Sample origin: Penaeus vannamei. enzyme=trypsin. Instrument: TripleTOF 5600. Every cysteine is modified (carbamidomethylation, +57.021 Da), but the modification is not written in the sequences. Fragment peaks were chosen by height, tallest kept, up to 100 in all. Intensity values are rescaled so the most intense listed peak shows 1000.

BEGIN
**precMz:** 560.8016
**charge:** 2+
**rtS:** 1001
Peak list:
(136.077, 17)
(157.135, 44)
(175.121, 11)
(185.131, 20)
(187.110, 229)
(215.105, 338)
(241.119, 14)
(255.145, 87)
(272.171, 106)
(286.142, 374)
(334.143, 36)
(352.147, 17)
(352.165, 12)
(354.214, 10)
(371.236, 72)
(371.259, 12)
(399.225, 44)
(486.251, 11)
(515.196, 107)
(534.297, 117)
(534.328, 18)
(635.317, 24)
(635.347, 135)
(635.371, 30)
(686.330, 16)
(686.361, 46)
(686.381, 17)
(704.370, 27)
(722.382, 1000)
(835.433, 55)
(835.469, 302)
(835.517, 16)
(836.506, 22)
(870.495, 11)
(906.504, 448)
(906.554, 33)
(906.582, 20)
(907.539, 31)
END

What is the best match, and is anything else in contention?
1. DVAISTYVPR (prob. 99%)

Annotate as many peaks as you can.
y6 722.382
y8 906.504
b3 286.142
b2 215.105
y7 835.469
a2 187.110
y5 635.347
y4 534.297
y2 272.171
y2-NH3 255.145
y3 371.236
b4 399.225
y6-H2O 704.370
immonium Y 136.077
y1 175.121
b5 486.251
y3-NH3 354.214

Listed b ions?
b2, b3, b4 and b5.

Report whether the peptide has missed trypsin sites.
Missed cleavages: none.

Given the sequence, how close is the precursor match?
The deviation from the calculated m/z of 560.8035 is -3.4 ppm.

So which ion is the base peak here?
m/z 722.382 is y6: the last 6 residues (STYVPR), charge 1+.